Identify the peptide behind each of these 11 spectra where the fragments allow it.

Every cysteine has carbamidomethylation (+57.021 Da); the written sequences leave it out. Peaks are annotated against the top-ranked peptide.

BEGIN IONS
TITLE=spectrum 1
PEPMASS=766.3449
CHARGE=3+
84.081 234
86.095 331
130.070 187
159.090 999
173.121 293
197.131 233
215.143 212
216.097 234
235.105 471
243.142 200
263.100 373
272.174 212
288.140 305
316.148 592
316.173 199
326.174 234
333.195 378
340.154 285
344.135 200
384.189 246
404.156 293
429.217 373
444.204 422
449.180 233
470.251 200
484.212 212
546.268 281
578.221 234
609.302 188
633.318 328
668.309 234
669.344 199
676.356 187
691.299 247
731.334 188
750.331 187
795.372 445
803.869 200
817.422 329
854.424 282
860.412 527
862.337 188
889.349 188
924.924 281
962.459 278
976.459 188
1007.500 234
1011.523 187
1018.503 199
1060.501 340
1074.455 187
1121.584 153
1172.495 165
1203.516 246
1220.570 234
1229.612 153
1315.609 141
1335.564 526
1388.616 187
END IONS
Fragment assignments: 84.081 is imm. K-NH3 | 86.095 is imm. L/I | 159.090 is imm. W | 235.105 is a2 | 263.100 is b2 | 316.148 is internal SLD | 333.195 is y2 | 449.180 is b3 | 578.221 is b4 | 691.299 is b5 | 795.372 is y13-NH3(2+) | 803.869 is y13(2+) | 860.412 is y14(2+) | 924.924 is y15(2+) | 962.459 is b8 | 1060.501 is y8 | 1203.516 is y9-NH3 | 1220.570 is y9 | 1335.564 is y10
ID: DFWELASLDCYNHLAEWK (prob. 90%)

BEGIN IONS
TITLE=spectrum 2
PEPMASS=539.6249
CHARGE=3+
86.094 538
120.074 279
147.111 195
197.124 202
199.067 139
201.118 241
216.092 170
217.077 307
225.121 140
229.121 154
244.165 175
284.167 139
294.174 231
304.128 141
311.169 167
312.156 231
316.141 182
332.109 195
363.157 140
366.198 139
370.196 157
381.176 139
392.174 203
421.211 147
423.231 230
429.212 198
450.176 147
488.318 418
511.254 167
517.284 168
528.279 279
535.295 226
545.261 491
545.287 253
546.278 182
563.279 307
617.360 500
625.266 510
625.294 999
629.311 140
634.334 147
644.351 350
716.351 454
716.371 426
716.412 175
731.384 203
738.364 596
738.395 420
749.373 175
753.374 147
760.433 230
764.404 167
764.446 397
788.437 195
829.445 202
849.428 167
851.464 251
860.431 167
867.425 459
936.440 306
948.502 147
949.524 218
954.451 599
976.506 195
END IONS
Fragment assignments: 86.094 is imm. L/I | 147.111 is y1 | 244.165 is y2 | 528.279 is b4 | 716.351 is y6 | 760.433 is a6 | 788.437 is b6 | 829.445 is y7 | 976.506 is y8
ID: VLEWLFISQEQPK (prob. 90%)

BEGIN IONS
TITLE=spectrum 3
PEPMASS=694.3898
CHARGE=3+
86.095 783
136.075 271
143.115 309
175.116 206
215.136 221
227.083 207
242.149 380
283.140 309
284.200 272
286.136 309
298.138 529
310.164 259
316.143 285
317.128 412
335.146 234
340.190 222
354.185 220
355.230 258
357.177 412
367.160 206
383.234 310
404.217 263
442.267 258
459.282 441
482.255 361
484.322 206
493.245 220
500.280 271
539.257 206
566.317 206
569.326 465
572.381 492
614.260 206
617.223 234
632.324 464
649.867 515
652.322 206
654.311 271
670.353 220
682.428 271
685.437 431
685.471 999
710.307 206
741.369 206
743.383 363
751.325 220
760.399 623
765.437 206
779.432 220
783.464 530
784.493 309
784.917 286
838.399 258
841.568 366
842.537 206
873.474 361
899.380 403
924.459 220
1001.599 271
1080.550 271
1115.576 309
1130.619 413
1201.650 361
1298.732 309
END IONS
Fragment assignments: 86.095 is imm. L/I | 284.200 is b3 | 317.128 is internal CGV | 383.234 is internal LTPA | 442.267 is y4-NH3 | 569.326 is b6 | 572.381 is y5 | 649.867 is y12(2+) | 682.428 is b7 | 685.471 is y6 | 765.437 is b8-H2O | 783.464 is b8 | 841.568 is y8 | 1001.599 is y9 | 1130.619 is y10 | 1201.650 is y11 | 1298.732 is y12
ID: AVLDGLLTPAECGVLLQLAK (prob. 90%)

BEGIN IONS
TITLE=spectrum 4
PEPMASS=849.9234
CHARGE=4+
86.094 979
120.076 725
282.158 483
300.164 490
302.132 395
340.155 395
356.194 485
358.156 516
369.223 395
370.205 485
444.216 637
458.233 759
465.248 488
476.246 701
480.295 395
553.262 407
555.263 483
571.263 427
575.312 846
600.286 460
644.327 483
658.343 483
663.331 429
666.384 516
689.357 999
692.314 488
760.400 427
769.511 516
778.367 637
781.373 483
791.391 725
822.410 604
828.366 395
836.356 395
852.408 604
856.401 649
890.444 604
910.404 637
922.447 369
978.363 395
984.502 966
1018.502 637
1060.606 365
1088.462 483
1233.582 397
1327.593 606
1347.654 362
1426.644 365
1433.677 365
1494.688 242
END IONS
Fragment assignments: 86.094 is imm. L/I | 302.132 is internal EAT | 458.233 is y4-H2O | 476.246 is y4 | 571.263 is b12(2+) | 575.312 is y5 | 791.391 is y7 | 890.444 is y8 | 1018.502 is y10 | 1347.654 is y13
ID: FAAQAAHQGTASQYFMLLLLTDGAVTDVEATR (prob. 60%) / something else (prob. 40%)

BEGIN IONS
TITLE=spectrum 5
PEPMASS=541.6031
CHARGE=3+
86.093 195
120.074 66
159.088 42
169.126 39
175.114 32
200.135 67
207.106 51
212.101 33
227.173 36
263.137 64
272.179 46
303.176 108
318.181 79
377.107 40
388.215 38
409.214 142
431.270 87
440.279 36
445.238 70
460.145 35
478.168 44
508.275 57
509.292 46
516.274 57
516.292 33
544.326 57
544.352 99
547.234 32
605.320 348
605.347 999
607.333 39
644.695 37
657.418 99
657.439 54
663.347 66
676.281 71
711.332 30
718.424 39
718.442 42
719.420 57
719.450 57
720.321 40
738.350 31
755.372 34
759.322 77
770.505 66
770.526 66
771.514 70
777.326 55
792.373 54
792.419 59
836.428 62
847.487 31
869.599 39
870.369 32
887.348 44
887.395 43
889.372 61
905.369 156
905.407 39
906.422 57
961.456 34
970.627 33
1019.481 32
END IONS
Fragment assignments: 272.179 is a2 | 303.176 is y5(2+) | 409.214 is y3 | 547.234 is b4 | 605.347 is y5 | 676.281 is b5 | 718.424 is y6 | 759.322 is b6-H2O | 777.326 is b6 | 905.369 is b7
ID: WLSCETQLPVSFR (prob. 99%)

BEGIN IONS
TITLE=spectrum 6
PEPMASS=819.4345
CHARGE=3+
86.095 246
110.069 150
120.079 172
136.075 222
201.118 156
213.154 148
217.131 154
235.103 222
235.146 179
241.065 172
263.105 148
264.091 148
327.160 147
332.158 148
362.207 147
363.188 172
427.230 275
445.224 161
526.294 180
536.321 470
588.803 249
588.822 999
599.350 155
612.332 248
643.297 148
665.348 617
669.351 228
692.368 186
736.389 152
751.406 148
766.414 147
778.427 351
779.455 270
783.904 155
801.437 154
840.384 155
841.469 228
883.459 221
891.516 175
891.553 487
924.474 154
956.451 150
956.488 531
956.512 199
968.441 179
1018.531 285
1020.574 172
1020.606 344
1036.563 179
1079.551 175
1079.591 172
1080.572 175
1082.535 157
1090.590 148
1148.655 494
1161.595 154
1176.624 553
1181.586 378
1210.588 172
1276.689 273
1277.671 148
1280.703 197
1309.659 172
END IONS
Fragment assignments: 86.095 is imm. L/I | 120.079 is imm. F | 588.822 is y12(2+) | 736.389 is y8 | 883.459 is y9 | 1036.563 is b10 | 1079.591 is y11 | 1176.624 is y12 | 1280.703 is b12
ID: LPQTPLDTGIPFPPVFSTSSAGVK (prob. 60%) / something else (prob. 40%)

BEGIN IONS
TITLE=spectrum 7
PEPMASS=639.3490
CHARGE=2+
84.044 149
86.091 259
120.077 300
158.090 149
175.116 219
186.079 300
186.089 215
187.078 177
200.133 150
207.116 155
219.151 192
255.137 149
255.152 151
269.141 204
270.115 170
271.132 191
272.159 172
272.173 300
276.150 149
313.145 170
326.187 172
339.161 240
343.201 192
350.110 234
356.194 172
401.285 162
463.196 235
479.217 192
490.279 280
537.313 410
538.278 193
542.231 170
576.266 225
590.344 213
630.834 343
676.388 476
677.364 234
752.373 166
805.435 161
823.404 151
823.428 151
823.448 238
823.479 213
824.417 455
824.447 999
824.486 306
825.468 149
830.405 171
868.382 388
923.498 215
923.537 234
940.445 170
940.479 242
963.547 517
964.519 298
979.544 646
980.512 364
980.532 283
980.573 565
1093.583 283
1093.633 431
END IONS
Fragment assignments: 158.090 is a2 | 175.116 is y1 | 186.089 is b2 | 272.173 is y2 | 326.187 is y3-NH3 | 339.161 is b4-NH3 | 356.194 is b4 | 490.279 is y4 | 630.834 is prec-NH3(2+) | 676.388 is y6 | 805.435 is y7-H2O | 823.448 is y7 | 979.544 is y9
ID: ANLGVFSVFAPR (prob. 99%)

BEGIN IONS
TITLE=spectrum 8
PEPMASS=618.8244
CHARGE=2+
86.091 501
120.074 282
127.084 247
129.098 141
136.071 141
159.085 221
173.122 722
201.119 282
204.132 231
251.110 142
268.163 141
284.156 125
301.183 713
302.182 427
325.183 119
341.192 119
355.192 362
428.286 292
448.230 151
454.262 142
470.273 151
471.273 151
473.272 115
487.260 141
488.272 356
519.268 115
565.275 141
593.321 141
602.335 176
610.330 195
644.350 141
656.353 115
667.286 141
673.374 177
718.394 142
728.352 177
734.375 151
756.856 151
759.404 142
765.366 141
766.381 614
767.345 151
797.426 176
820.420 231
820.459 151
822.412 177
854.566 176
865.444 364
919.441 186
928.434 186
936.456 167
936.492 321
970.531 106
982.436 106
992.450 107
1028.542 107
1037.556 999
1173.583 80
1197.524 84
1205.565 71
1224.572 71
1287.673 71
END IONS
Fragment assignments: 201.119 is b2 | 204.132 is y2 | 284.156 is b3-H2O | 301.183 is y3 | 355.192 is b4-H2O | 454.262 is b5-H2O | 487.260 is y4 | 765.366 is y6 | 936.456 is b8
ID: SLTAVFMWPGK (prob. 90%)

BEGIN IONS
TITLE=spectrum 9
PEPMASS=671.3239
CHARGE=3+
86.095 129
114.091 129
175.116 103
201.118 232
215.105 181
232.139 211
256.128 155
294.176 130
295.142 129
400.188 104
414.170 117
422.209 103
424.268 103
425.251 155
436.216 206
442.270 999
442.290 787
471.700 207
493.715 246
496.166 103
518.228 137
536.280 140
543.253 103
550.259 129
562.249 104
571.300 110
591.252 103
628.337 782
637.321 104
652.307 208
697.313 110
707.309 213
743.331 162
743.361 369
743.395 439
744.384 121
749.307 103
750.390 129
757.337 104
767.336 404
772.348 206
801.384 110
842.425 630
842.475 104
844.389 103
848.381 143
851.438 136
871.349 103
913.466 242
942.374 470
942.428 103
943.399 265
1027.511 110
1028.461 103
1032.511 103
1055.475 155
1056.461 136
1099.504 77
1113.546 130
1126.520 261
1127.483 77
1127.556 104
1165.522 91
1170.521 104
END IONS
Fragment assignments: 86.095 is imm. L/I | 175.116 is y1 | 442.270 is b4 | 571.300 is b5 | 1028.461 is y9 | 1099.504 is b10
ID: LNLTEDIGQDDHQTGSLR (prob. 70%) / something else (prob. 30%)

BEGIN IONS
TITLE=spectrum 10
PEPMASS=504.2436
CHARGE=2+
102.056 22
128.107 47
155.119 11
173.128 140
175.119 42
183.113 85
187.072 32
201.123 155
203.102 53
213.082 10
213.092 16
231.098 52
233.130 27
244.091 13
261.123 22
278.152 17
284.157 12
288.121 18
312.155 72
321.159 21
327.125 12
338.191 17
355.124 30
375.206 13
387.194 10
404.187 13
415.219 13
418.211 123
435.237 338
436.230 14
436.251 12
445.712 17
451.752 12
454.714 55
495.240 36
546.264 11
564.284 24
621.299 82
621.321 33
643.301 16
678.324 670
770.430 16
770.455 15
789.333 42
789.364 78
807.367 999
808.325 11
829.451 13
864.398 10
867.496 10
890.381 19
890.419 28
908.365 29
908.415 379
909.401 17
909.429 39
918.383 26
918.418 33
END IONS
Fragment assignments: 102.056 is imm. E | 173.128 is a2 | 175.119 is y1 | 183.113 is b2-H2O | 187.072 is internal EG | 201.123 is b2 | 203.102 is internal TE-CO | 231.098 is internal TE | 233.130 is internal PY-CO | 261.123 is internal PY | 288.121 is internal TEG | 312.155 is b3-H2O | 321.159 is y2-NH3 | 338.191 is y2 | 387.194 is b4 | 404.187 is y7(2+) | 418.211 is y3-NH3 | 435.237 is y3 | 445.712 is y8-H2O(2+) | 454.714 is y8(2+) | 495.240 is prec-H2O(2+) | 546.264 is y4-H2O | 564.284 is y4 | 621.299 is y5 | 678.324 is y6 | 789.364 is y7-H2O | 807.367 is y7 | 890.419 is y8-H2O | 908.415 is y8
ID: VTEGGEPYR (prob. 99%)

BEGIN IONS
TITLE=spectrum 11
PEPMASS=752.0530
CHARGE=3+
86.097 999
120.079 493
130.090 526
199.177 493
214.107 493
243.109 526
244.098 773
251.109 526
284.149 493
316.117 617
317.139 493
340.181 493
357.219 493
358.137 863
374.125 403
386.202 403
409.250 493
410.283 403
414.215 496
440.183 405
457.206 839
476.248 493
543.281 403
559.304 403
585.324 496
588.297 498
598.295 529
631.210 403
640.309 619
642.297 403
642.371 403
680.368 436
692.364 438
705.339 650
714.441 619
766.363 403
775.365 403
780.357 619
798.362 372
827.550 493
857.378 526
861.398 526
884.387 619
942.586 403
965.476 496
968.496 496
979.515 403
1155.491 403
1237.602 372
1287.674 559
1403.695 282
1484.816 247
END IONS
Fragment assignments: 86.097 is imm. L/I | 244.098 is b2 | 357.219 is y3-NH3 | 358.137 is b3 | 414.215 is internal WNL | 440.183 is b4-NH3 | 457.206 is b4 | 714.441 is y6 | 827.550 is y7 | 1287.674 is y10
ID: DQNVLSPVNCWNLLLNQVK (prob. 90%)

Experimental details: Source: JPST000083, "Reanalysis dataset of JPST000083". Source organism: Homo sapiens. Deep proteome profiling of a human induced pluripotent stem cell line by single-shot LC-MS/MS on a two-meter monolithic silica C18 capillary column without prefractionation. there are no experimental groups. iPSC protein digest analysed without prefractionation on a two-meter monolithic silica C18 capillary column coupled to a TripleTOF 5600; data searched with ProteinPilot, X!Tandem and Comet against UniProt/Swiss-Prot human. The digest was prepared with trypsin. Mass spectrometer used: TripleTOF 5600.